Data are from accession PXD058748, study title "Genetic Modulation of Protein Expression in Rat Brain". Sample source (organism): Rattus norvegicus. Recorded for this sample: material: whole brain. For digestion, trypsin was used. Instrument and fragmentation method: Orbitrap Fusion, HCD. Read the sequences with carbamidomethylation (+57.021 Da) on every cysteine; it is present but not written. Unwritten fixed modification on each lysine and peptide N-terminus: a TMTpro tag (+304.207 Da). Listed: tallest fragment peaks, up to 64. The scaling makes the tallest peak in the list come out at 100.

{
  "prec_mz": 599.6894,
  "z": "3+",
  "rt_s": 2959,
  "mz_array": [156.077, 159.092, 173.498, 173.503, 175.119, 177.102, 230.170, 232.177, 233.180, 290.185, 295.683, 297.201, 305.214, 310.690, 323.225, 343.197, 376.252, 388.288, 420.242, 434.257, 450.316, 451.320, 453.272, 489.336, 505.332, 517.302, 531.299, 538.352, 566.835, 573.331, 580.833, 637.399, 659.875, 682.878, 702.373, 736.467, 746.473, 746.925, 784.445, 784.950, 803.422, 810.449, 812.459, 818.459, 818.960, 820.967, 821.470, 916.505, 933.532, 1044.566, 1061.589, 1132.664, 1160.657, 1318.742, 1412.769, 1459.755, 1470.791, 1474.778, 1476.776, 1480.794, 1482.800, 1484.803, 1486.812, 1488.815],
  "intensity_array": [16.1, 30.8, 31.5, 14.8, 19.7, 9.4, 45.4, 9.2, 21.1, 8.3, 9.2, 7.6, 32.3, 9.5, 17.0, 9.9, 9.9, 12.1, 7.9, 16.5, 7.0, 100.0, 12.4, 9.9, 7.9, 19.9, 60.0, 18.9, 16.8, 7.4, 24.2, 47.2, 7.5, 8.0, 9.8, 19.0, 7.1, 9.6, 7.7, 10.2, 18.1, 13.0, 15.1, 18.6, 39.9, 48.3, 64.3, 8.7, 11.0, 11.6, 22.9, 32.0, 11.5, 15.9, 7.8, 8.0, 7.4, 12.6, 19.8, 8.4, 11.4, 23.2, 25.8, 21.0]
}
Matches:
1) ERETLQVWK	confident
Modifications: only the fixed ones
Formula: C69[13C]14H135N17[15N]4O22
Calculated monoisotopic mass: 1796.0442 Da
Error: +1.2 ppm
Backbone bonds with an ion: 6 of 8
Peak identities:
159.092: immonium W
295.683: b2²⁺
305.214: cleaved tag
310.690: y2-NH3²⁺
343.197: internal TLQ
434.257: b1
451.320: y1
531.299: b6²⁺
573.331: b2-NH3
580.833: b7²⁺
637.399: y2
702.373: b3-NH3
736.467: y3
803.422: b4-NH3
916.505: b5-NH3
933.532: b5
1044.566: b6-NH3
1061.589: b6
1132.664: a7
1160.657: b7